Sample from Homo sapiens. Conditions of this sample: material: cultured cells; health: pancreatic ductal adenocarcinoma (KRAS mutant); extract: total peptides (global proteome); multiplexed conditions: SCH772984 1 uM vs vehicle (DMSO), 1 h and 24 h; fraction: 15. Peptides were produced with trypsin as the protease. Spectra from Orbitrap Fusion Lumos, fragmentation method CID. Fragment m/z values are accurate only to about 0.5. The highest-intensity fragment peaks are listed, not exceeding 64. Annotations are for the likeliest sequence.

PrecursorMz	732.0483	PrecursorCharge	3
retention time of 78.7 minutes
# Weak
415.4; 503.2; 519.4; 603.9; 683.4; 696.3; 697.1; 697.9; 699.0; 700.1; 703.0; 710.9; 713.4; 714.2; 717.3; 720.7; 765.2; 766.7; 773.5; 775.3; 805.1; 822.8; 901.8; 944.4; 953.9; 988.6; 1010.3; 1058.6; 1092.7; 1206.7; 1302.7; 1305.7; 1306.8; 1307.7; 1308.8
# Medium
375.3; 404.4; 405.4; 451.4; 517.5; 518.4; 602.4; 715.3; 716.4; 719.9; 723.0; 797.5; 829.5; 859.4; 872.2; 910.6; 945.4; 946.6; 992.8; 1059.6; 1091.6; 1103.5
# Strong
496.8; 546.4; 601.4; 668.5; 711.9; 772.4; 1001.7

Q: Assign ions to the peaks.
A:
375.3  y3 +SIR
601.4  y5 +PE
715.3  y6 +N
772.4  y7 +G
859.4  y8 +S
1103.5  y10 +DE
683.4  y12²⁺ +YV
829.5  b5
496.8  b6²⁺ +Y
1091.6  b7 +V
546.4  b7²⁺
1206.7  b8 +D
603.9  b8²⁺
668.5  b9²⁺ +E
711.9  b10²⁺ +S
797.5  b12²⁺ +GN
910.6  b14²⁺ +PE
953.9  b15²⁺ +S
703.0  b10-H2O²⁺
1001.7  b16-H2O²⁺
602.4  y5 iso1
773.5  y7 iso1
1092.7  b7 iso1

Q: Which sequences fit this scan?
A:
1. [TMTpro]-PSNILYVDESGNPESIR [99%]

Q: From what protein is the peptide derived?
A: Ribosomal protein S6 kinase alpha-3 (RPS6KA3, P51812), residues 542 to 558.

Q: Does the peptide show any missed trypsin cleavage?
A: None.

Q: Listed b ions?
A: b5, b6, b7, b8, b9, b10, b12, b14 and b15.